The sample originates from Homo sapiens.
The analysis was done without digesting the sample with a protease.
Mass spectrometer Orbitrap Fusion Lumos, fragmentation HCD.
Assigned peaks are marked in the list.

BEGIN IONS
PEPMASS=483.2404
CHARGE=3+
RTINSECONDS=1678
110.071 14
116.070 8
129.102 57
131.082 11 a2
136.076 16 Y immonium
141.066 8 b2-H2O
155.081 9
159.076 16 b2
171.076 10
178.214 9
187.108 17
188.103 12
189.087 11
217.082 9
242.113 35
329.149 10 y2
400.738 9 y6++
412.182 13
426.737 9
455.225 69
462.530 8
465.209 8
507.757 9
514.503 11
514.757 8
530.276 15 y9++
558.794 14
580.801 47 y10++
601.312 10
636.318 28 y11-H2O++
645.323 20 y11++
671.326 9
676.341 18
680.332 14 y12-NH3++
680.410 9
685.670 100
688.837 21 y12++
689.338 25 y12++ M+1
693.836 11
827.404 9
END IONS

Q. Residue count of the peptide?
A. 13 residues in total.

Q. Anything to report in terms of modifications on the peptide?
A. No, none.

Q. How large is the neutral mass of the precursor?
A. Evaluating 3 × (m/z − 1.00728) gives 1446.699 Da.

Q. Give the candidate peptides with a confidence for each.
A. ASETGSDSKKKYF (near certain)

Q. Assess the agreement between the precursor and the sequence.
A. That is an error of +0.2 ppm, since the calculated m/z is 483.2403.

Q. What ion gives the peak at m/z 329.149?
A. Peak m/z 329.149 -> y2: the last 2 residues (YF), charge 1+.